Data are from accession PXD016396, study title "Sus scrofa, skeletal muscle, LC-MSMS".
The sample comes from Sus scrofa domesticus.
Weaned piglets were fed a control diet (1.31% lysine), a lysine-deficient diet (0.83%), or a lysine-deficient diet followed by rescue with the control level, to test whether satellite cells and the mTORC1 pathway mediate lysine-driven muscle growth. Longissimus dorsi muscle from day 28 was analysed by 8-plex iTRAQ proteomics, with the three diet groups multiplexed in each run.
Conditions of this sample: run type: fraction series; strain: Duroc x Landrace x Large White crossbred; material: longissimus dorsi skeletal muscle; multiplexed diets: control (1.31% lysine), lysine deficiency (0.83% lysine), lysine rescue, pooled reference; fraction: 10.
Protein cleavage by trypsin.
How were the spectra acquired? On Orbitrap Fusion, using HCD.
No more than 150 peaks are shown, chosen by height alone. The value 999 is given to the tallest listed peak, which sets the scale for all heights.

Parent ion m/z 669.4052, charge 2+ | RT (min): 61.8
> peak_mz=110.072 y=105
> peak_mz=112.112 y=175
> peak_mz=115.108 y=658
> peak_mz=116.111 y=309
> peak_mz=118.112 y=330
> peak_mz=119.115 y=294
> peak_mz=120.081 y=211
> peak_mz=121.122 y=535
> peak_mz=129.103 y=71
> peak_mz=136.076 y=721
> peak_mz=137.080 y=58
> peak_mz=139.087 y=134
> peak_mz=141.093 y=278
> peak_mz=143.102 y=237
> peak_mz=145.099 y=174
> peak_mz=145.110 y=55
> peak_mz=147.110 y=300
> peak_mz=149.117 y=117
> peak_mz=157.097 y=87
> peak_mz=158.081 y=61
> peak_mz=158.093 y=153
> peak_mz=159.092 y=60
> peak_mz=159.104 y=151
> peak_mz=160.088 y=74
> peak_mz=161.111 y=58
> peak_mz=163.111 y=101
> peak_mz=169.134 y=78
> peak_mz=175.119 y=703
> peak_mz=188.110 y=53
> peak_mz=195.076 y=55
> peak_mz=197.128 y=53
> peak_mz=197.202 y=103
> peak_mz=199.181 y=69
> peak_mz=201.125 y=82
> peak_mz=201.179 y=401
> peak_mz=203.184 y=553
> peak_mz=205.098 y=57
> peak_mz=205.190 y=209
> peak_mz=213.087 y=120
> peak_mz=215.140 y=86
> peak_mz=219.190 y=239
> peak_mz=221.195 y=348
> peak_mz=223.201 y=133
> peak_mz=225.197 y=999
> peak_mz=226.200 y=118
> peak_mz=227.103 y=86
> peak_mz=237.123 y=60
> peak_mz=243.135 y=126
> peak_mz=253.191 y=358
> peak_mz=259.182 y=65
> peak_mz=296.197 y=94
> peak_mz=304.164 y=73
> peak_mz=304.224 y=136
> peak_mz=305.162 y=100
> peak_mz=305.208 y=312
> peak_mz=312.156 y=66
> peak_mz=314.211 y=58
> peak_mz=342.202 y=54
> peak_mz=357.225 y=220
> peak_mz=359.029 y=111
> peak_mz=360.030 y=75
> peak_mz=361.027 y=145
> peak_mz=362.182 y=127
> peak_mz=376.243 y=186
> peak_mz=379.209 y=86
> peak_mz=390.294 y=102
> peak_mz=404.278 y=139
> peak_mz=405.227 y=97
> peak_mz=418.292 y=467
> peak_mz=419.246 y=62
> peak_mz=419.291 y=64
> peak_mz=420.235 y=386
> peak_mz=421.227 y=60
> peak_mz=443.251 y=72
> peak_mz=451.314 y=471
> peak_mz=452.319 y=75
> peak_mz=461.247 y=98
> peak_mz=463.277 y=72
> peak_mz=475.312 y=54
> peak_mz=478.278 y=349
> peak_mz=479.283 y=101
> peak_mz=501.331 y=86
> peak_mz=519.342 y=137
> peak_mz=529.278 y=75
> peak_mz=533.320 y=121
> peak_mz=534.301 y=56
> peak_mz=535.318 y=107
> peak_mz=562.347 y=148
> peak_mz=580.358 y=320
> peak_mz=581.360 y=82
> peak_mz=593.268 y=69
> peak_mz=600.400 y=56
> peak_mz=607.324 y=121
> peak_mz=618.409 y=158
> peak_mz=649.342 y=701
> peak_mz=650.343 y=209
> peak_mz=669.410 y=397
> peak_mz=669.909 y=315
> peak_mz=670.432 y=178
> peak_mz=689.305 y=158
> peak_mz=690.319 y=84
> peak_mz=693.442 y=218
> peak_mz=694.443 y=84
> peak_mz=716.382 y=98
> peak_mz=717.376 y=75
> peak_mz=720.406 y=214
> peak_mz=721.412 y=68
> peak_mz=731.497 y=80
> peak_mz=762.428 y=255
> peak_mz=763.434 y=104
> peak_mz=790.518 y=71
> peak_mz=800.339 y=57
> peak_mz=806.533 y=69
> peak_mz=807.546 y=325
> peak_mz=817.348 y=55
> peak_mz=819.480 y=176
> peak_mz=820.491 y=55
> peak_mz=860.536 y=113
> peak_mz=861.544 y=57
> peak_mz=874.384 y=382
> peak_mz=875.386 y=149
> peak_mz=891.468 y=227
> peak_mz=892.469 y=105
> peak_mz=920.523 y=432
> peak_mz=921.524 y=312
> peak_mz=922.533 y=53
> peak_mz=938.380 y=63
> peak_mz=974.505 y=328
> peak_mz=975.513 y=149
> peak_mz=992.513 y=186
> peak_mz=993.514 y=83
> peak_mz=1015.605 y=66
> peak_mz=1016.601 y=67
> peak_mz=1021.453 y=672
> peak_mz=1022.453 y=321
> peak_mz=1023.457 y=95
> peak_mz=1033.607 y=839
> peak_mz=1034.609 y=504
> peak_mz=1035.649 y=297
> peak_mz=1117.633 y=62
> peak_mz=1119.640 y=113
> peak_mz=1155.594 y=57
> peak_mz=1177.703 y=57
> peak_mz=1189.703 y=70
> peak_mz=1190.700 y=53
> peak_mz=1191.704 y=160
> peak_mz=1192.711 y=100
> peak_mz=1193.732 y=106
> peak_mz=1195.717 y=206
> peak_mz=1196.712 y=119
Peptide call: [iTRAQ8plex]-LTVIEVGFR (99%)
Calculated monoisotopic mass: 1336.8021 Da
Mass error: -4.7 ppm
Cleavages seen: 7 of 8
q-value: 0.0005
Measured neutral mass: 1336.796 Da
Residues whose order the peaks leave open: G7-F8
Explained peaks:
- reporter ion, 115.11
- reporter ion, 116.11
- reporter ion, 118.11
- reporter ion, 119.12
- reporter ion, 121.12
- y(1)-NH3, 158.09
- y(1), 175.12
- y(5)++, 304.16
- y(2)-NH3, 305.16
- y(3)-NH3, 362.18
- y(3), 379.21
- y(4)-NH3, 461.25
- y(4), 478.28
- y(4) iso1, 479.28
- b(2)-H2O, 501.33
- b(2), 519.34
- b(3)-H2O, 600.40
- y(5), 607.32
- b(3), 618.41
- p++, 669.41
- p++ iso1, 669.91
- y(6), 720.41
- y(6) iso1, 721.41
- b(4), 731.50
- y(7), 819.48
- b(5), 860.54
- b(5) iso1, 861.54
- y(8), 920.52
- y(8) iso1, 921.52
- y(8) iso2, 922.53